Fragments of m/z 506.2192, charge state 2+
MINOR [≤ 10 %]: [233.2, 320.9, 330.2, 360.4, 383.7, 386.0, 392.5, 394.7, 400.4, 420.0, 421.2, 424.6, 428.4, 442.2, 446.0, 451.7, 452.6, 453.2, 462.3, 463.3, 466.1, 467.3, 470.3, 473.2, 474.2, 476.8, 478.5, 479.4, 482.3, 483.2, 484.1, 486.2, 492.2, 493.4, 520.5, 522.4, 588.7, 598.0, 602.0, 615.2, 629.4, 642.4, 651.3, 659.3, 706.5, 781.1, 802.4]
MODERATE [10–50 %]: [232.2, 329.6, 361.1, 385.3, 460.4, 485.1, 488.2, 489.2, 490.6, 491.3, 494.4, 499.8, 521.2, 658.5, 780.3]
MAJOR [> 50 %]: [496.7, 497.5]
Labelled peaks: 232.2 y2+, 361.1 y3+, 521.2 y4+, 329.6 y5++, 491.3 b4+, 651.3 b5+, 780.3 b6+, 473.2 b4-H2O+, 463.3 a4+, 497.5 parent-H2O++, 492.2 b4+ M+1, 522.4 y4+ M+1, 781.1 b6+ M+1
Peptide matches:
  [Ammonia-loss]-QIEHC[Carbamidomethyl]EGR: 95%
PTMs: ammonia loss on the N-terminus and carbamidomethylation on C5; Mass error: -0.1 ppm; Intensity explained: 39%; Source protein: Desmoplakin (DSP, P15924); Precursor neutral mass: 1010.424 Da

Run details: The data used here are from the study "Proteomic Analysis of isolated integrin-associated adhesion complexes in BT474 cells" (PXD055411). Sample: Homo sapiens. Integrin-associated adhesion complexes were isolated from HER2-positive BT474 breast cancer cells plated on different extracellular matrix substrates (fibronectin, collagen, latency-associated peptide) and analysed by proteomics. The study relates to adhesion and receptor trafficking in the context of trastuzumab response, with repeated independent experiments each run as several fractions. Recorded for this sample: strain: BT474; material: isolated integrin-associated adhesion complexes. Acquired on LTQ FT. Expect fragment mass errors of up to 0.5 m/z.